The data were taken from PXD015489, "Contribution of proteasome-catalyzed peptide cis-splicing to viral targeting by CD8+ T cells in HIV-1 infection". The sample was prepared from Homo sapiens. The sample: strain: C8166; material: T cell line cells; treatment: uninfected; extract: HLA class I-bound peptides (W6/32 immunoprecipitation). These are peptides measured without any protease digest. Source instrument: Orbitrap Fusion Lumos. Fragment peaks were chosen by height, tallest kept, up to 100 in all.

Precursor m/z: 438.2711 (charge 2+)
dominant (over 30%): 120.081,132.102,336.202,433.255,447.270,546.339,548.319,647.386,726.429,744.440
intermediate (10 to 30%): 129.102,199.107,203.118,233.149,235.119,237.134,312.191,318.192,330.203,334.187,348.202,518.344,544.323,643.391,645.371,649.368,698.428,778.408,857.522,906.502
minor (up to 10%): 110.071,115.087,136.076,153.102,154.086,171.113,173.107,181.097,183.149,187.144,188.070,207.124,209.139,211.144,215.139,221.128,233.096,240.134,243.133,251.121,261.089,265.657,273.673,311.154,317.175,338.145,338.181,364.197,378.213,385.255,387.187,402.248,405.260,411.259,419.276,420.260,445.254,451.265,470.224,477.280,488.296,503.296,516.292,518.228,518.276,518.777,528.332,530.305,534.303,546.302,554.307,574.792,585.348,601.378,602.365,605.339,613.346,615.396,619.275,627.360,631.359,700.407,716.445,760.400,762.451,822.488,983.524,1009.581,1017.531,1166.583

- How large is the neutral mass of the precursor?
  It comes to 874.528 Da, via (m/z − 1.00728) × 2.

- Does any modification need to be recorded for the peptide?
  No reportable modification.

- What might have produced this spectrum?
  1. LPHVVPTL (0.95)

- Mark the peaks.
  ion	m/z
y1+	132.102
y2+	233.149
y3+	330.203
y7+	762.451
b2+	211.144
b3+	348.202
b4+	447.270
b5+	546.339
b5++	273.673
b6+	643.391
b7+	744.440
y2-H2O+	215.139
y3-H2O+	312.191
y4-H2O+	411.259
y6-H2O+	647.386
b7-H2O+	726.429
a2+	183.149
a4+	419.276
a5+	518.344
a6+	615.396
a7+	716.445
internal-PT-CO	171.113
internal-PT-H2O	181.097
internal-PT	199.107
internal-PH-CO	207.124
internal-HV-CO	209.139
internal-PH	235.119
internal-HV	237.134
internal-PHV	334.187
internal-HVV	336.202
internal-PHVV	433.255
internal-PHVVP	530.305
internal-PHVVPT	631.359
imm. H	110.071
Further peaks fit a co-eluting peptide: FMEKETPLRY (3+), giving y2+ 338.181, y3+ 451.265, y4+ 548.319, y5+ 649.368, y6+ 778.408, y7+ 906.502, y9+ 1166.583